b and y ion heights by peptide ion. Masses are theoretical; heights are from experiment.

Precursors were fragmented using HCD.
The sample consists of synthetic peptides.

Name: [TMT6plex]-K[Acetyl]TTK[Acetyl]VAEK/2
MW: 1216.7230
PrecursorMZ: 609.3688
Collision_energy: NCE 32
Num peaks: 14
147.113 659 y1
276.155 539 y2
347.193 789 y3
386.742 529 b4++
400.276 170 b1
436.276 400 b5++
446.261 180 y4
471.795 110 b6++
501.323 120 b2
602.371 140 b3
772.477 999 b4
871.545 879 b5
942.582 879 b6
1071.625 529 b7

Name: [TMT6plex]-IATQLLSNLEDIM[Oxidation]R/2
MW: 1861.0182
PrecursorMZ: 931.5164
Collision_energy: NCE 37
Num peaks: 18
175.119 411 y1
322.154 29 y2
343.254 999 b1
414.291 632 b2
435.238 220 y3
515.339 323 b3
550.265 59 y4
643.398 500 b4
756.482 455 b5
869.566 309 b6
956.598 118 b7
993.467 29 y8
1070.641 88 b8
1106.551 29 y9
1183.725 59 b9
1219.635 15 y10
1312.767 44 b10
1427.794 88 b11

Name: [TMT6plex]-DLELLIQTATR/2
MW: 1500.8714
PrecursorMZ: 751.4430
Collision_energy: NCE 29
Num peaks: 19
175.119 549 y1
276.167 50 y2
345.197 909 b1
347.204 50 y3
448.251 160 y4
458.281 470 b2
576.310 220 y5
587.324 869 b3
689.394 500 y6
700.408 500 b4
802.478 390 y7
813.492 999 b5
915.562 699 y8
926.576 609 b6
1044.605 400 y9
1054.635 310 b7
1155.682 90 b8
1157.689 689 y10
1327.767 250 b10

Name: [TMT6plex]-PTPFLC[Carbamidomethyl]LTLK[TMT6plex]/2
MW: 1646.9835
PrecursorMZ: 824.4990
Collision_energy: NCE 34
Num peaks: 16
376.276 659 y1
428.271 999 b2
489.360 420 y2
590.407 250 y3
610.867 70 y8++
672.392 160 b4
703.492 140 y4
785.476 270 b5
863.522 290 y5
945.507 120 b6
976.606 130 y6
1058.591 80 b7
1123.675 50 y7
1159.638 90 b8
1220.727 529 y8
1272.722 80 b9

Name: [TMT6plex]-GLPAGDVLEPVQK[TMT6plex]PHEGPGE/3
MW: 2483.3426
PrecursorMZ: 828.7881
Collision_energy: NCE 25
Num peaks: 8
400.276 500 b2
702.378 999 y11++
722.310 999 y7
740.414 749 b6
823.441 749 y13++
839.482 500 b7
882.027 749 b13++
1081.609 500 b9

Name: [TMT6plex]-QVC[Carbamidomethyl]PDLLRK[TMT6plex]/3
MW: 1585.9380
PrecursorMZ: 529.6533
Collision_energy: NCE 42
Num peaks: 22
266.692 30 y2++
323.234 30 y3++
358.229 689 b1
376.276 480 y1
379.776 999 y4++
437.290 20 y5++
457.297 549 b2
485.816 80 y6++
532.377 20 y2
565.831 110 y7++
606.342 30 b8++
615.366 450 y8++
617.328 410 b3
645.461 20 y3
758.545 70 y4
829.408 470 b5
873.572 10 y5
942.492 70 b6
970.625 100 y6
1055.576 40 b7
1130.655 50 y7
1229.724 40 y8

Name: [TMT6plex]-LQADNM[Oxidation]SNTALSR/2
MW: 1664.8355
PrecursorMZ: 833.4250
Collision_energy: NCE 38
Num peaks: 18
175.119 589 y1
262.151 130 y2
343.254 909 b1
375.235 90 y3
446.272 220 y4
471.313 709 b2
542.350 260 b3
547.320 100 y5
657.377 999 b4
661.363 290 y6
748.395 400 y7
771.420 360 b5
918.455 80 b6
1005.487 40 b7
1009.473 130 y9
1119.530 50 b8
1195.537 40 y11
1323.596 50 y12

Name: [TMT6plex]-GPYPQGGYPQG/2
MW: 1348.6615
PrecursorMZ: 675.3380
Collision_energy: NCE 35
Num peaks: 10
204.098 220 y2
287.192 60 b1
301.151 999 y3
384.244 40 b2
547.308 509 b3
644.361 40 b4
772.419 90 b5
829.441 90 b6
886.462 529 b7
1049.525 300 b8

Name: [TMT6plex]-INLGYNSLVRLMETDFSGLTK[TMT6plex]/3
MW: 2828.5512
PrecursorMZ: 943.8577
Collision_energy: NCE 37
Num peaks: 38
343.254 669 b1
376.276 999 y1
457.297 549 b2
477.323 420 y2
570.381 250 b3
590.407 120 y3
627.403 200 b4
647.429 230 y4
680.401 160 b10++
734.461 260 y5
736.943 30 b11++
790.466 180 b5
802.463 60 b12++
866.984 160 b13++
881.529 599 y6
904.509 180 b6
963.532 50 y15++
975.022 639 b15++
991.541 250 b7
996.556 130 y7
1020.553 50 y16++
1048.556 80 b16++
1092.072 40 b17++
1097.604 220 y8
1102.085 50 y17++
1104.625 150 b8
1120.583 140 b18++
1130.596 200 y18++
1177.125 80 b19++
1187.138 70 y19++
1203.693 130 b9
1226.647 120 y9
1227.649 140 b20++
1244.159 250 y20++
1357.687 110 y10
1470.771 90 y11
1732.962 60 b13
1949.036 50 b15

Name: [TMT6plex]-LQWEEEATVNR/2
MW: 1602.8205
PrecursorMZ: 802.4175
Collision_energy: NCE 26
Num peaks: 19
175.119 619 y1
289.162 110 y2
343.254 999 b1
388.230 70 y3
471.313 759 b2
489.278 110 y4
560.315 719 y5
657.392 270 b3
689.358 420 y6
786.435 579 b4
818.400 490 y7
915.477 480 b5
947.443 370 y8
1044.520 639 b6
1115.557 330 b7
1133.522 699 y9
1216.605 310 b8
1261.581 929 y10
1429.716 390 b10

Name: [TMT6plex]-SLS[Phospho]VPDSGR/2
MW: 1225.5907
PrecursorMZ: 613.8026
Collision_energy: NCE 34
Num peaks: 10
175.119 260 y1
232.140 30 y2
317.202 150 b1
319.172 999 y3
399.163 20 y7++
430.286 120 b2
434.199 20 y4
531.252 210 y5
630.321 100 y6
908.433 30 b6

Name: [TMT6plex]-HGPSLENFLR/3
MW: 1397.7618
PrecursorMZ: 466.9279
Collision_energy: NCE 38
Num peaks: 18
175.119 460 y1
184.118 390 b1++
212.629 150 b2++
261.155 130 b3++
288.203 160 y2
304.671 490 b4++
361.213 20 b5++
367.229 500 b1
424.251 999 b2
425.735 40 b6++
435.271 180 y3
482.756 30 b7++
549.314 579 y4
608.335 290 b4
678.357 519 y5
721.419 50 b5
791.441 230 y6
878.473 280 y7

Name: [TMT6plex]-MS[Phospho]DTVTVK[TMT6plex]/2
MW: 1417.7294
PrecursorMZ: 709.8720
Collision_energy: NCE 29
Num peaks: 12
361.211 420 b1
376.276 999 y1
475.344 270 y2
528.209 180 b2
576.392 609 y3
643.236 390 b3
675.460 260 y4
744.284 70 b4
776.508 659 y5
843.352 40 b5
891.535 400 y6
1043.468 40 b7